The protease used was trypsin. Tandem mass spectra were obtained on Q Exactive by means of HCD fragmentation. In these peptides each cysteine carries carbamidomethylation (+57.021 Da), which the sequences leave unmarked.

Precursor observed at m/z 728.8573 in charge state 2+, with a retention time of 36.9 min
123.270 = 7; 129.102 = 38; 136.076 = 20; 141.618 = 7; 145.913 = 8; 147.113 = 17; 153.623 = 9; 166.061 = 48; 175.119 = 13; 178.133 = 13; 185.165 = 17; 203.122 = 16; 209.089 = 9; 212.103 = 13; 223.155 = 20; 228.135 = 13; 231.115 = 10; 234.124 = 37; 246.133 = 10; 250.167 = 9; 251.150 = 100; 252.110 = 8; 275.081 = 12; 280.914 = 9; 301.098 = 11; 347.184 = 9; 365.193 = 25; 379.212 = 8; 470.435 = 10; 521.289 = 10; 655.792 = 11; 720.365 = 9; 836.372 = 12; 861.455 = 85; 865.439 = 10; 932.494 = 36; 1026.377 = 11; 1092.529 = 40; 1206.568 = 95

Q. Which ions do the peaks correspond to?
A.
y1+: 175.119
y3+: 379.212
y5+: 521.289
y9+: 861.455
y10+: 932.494
y11+: 1092.529
y12+: 1206.568
b2+: 251.150
b3+: 365.193
b3-H2O+: 347.184
a2+: 223.155
int. HN: 252.110
int. NC: 275.081

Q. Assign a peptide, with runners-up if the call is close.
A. IHNCAPTAAAAFGR (confident)

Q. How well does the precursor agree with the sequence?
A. theoretical_mz=728.8593; error=-2.8 ppm.

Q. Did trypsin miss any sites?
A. Count: 0.

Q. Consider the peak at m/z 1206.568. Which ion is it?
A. The ion observed at m/z 1206.568 is y12+. It represents the last 12 residues (NCAPTAAAAFGR), charge 1+.